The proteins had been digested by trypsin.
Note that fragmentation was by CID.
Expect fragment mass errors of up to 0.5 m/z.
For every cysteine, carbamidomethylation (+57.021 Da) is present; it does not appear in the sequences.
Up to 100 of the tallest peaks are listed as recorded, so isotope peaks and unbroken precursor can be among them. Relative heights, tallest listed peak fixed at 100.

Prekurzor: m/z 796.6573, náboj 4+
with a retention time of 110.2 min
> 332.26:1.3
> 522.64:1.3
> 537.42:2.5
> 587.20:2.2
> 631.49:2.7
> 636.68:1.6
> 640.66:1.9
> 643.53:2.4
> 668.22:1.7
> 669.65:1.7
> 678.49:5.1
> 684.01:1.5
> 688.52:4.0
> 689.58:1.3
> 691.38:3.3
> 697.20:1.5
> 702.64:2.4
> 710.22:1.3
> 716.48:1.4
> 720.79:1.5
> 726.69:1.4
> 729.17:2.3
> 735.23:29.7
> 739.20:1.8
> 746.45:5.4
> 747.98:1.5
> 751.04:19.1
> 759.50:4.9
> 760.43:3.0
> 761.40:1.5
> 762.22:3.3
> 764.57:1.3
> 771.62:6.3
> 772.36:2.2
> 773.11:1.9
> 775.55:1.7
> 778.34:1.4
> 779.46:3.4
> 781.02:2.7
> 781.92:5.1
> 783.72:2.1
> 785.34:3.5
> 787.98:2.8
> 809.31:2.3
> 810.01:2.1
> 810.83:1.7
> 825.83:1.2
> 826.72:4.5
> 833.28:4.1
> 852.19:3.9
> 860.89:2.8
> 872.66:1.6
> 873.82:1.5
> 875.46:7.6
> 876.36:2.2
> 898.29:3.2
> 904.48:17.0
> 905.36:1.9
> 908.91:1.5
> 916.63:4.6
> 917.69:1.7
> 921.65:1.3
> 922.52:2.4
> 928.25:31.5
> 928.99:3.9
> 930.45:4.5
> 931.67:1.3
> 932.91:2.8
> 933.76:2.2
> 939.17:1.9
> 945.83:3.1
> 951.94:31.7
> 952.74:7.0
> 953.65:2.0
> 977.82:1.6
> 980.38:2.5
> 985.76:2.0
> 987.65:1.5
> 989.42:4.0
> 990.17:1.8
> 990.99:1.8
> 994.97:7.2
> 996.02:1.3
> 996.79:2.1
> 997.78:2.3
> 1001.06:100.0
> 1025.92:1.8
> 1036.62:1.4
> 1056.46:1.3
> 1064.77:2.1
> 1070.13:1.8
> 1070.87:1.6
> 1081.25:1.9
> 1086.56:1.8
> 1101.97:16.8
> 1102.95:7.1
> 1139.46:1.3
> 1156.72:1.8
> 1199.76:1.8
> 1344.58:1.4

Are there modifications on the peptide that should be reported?
None to report.

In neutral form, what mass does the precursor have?
3182.600 Da, obtained as 4 × (m/z − 1.00728).

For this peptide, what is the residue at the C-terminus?
Lysine (K)

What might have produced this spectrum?
1. ALFAASFVTHFSGQTPHIHFDIAGPATTNK (confidence 99%)

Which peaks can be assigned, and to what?
y27+++ at 951.94, y26+++ at 928.25, y25+++ at 904.48, y7 at 688.52, y15++ at 810.01, y19++ at 996.79, y7 M+1 at 689.58